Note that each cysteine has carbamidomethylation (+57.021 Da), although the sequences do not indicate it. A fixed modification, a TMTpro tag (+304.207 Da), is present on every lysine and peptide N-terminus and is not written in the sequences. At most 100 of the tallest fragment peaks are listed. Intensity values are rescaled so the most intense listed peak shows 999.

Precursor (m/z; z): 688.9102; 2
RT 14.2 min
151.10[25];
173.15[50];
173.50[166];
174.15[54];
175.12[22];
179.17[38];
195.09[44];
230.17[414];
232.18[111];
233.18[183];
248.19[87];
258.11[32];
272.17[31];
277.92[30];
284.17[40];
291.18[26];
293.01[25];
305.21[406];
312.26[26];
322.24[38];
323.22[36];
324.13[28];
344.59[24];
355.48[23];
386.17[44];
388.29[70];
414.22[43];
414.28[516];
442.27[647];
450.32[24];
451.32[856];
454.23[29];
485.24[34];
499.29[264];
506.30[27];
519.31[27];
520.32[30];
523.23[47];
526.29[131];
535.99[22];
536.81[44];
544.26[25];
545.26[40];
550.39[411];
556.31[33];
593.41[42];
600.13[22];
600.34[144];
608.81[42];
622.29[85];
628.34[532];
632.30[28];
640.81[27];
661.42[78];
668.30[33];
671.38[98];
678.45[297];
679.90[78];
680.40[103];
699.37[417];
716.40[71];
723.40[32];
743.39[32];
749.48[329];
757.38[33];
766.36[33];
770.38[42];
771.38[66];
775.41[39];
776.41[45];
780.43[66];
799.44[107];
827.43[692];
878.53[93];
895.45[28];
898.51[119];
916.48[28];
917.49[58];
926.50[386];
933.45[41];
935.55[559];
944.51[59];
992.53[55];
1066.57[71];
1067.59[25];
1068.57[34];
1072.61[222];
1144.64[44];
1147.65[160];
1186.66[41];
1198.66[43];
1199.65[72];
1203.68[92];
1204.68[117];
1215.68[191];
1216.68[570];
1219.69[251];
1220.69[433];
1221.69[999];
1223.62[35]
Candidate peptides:
1. HGEAQVK | confident, 99%
Mods: only the fixed ones
Elemental formula: C48[13C]14H103N13[15N]4O17
Theoretical neutral mass: 1375.8069 Da
Precursor error: -0.8 ppm
Share of listed intensity explained: 53%
Species: Rattus norvegicus
Observed mass: 1375.806 Da
Residues whose order the peaks leave open: none
Fragment assignments: 258.11 internal-GEA, 305.21 cleaved tag, 386.17 internal-GEAQ, 414.22 b5^2, 414.28 a1, 442.27 b1, 451.32 y1, 499.29 b2, 550.39 y2, 600.34 a3, 628.34 b3, 661.42 y3-NH3, 671.38 a4, 678.45 y3, 679.90 parent-H2O^2, 680.40 parent-H2O^2 M+1, 699.37 b4, 749.48 y4, 799.44 a5, 827.43 b5, 878.53 y5, 898.51 a6, 926.50 b6, 935.55 y6

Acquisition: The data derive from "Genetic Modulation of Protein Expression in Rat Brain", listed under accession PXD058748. Sampled organism(s): Rattus norvegicus. Conditions of this sample: material: whole brain. Cleavage enzyme: trypsin. Fragmentation by HCD; spectra measured on Orbitrap Fusion.